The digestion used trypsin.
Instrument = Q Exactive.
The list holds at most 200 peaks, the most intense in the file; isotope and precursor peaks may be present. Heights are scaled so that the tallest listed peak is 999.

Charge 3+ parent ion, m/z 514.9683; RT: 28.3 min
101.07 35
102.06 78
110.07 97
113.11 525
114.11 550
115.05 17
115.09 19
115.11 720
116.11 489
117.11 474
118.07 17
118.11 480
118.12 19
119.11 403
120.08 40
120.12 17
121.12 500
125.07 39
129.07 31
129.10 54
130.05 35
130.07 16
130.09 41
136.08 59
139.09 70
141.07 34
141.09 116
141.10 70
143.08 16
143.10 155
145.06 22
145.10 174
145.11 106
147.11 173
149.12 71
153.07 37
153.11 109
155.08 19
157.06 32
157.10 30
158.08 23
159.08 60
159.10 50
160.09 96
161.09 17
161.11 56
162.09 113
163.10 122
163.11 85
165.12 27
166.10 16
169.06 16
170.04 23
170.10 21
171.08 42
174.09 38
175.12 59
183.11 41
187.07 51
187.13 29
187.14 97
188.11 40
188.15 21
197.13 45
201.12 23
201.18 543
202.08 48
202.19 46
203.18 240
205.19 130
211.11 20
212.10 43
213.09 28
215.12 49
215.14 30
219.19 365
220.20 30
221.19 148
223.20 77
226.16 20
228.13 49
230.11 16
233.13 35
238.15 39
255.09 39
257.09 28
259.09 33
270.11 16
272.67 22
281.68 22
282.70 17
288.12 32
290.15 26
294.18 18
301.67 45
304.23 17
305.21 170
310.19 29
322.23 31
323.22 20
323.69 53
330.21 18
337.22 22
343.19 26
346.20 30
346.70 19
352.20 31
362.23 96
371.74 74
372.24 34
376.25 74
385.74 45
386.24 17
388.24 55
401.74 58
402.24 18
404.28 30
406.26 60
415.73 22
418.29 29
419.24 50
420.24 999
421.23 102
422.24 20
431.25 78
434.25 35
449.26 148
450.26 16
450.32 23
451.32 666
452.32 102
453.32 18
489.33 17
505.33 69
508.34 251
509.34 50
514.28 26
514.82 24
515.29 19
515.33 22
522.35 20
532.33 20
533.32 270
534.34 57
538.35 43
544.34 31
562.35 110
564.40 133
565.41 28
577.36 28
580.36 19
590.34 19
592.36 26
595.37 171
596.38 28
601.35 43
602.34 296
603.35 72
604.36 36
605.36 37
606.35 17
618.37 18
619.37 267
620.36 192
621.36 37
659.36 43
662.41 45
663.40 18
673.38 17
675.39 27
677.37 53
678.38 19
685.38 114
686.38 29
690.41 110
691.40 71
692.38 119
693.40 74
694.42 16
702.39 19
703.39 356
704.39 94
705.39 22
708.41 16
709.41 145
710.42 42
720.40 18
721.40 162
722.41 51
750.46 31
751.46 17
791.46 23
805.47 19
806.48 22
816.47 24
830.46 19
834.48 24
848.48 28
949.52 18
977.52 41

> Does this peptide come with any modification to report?
Yes, the peptide is modified: an iTRAQ 8-plex tag on the N-terminus and an iTRAQ 8-plex tag on K9.

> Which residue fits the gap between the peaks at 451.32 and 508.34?
Difference 57.02, in line with glycine (G) (residue mass 57.02).

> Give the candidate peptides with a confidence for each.
[iTRAQ8plex]-DISTLNSGK[iTRAQ8plex] [0.99]

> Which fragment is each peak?
420.24 is b1 | 115.11 is tag reporter | 451.32 is y1 | 114.11 is tag reporter | 113.11 is tag reporter | 121.12 is tag reporter | 116.11 is tag reporter | 118.11 is tag reporter | 117.11 is tag reporter | 119.11 is tag reporter | 703.39 is b4-H2O | 602.34 is b3-H2O | 533.32 is b2 | 508.34 is y2 | 620.36 is b3 | 595.37 is y3 | 305.21 is intact tag | 721.40 is b4 | 709.41 is y4 | 692.38 is y4-NH3 | 452.32 is y1 M+1 | 704.39 is b4-H2O M+1 | 693.40 is a4 | 603.35 is b3-H2O M+1 | 691.40 is y4-H2O | 722.41 is b4 M+1 | 509.34 is y2 M+1 | 710.42 is y4 M+1 | 621.36 is b3 M+1 | 604.36 is b3-H2O M+2 | 346.20 is y4-H2O 2+ | 577.36 is y3-H2O | 596.38 is y3 M+1 | 592.36 is a3 | 816.47 is b5-H2O | 834.48 is b5 | 806.48 is a5 | 705.39 is b4-H2O M+2 | 226.16 is y1 2+ | 805.47 is y5-NH3 | 118.12 is tag reporter | 346.70 is y4-NH3 2+ | 453.32 is y1 M+2 | 120.12 is tag reporter

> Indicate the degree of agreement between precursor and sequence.
The error is -2.8 ppm relative to the theoretical m/z of 514.9698.

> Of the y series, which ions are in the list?
y1, y2, y3 and y4.

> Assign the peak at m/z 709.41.
m/z 709.41 is y4: the last 4 residues (NSGK), charge 1+.

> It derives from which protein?
Dolichyl-diphosphooligosaccharide--protein glycosyltransferase subunit 1 (RPN1, P04843), residues 508 to 516.